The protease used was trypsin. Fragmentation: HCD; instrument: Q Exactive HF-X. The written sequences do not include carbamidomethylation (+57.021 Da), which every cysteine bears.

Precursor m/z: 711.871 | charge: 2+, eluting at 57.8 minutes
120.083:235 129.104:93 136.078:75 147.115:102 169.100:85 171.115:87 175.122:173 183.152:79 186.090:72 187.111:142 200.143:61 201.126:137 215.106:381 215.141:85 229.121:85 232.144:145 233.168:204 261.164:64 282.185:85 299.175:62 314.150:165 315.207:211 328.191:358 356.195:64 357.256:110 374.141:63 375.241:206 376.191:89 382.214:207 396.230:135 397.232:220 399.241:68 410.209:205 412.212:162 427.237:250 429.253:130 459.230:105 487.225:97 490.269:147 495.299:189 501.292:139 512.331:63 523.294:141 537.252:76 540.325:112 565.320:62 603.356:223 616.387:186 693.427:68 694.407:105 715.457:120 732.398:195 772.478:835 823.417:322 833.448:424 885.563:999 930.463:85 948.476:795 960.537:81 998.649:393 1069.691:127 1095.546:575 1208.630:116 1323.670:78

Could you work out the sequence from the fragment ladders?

A precursor at m/z 711.871 with charge 2+ means a neutral mass of 1421.727 Da.

We read the y series from the C-terminus, starting from water plus a proton (19.018):
y1 175.122: +156.104 = R
y3 375.241: +200.119 = a gap (could be L/I + S, or T + V, in either order)
y4 490.269: +115.028 = D
y5 603.356: +113.087 = L/I
y6 732.398: +129.042 = E
y7 833.448: +101.050 = T
y8 948.476: +115.028 = D
y9 1095.546: +147.070 = F
y10 1208.630: +113.084 = L/I
y11 1323.670: +115.040 = D
What is left from the last y ion to MH+: 99.06 = V

Starting from a proton (1.007), the b series reads from the N-terminus:
b2 215.106: +214.099 = a gap (could be D + V, in either order)
b3 328.191: +113.085 = L/I

That gives VDLFDTELD(200.119 Da)R; these steps do not settle the rest. Each L may be isoleucine.

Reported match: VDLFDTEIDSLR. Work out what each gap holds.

Gap 200.119 -> SL (200.116)
The peptide's calculated mass is 1421.704 Da.

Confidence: very strong
Ion assignments:
120.083 F immonium
175.122 y_1
187.111 a_2
215.106 b_2
328.191 b_3
375.241 y_3
376.191 int(DLF)
490.269 y_4
603.356 y_5
732.398 y_6
833.448 y_7
930.463 y_8-H2O
948.476 y_8
1095.546 y_9
1208.630 y_10
1323.670 y_11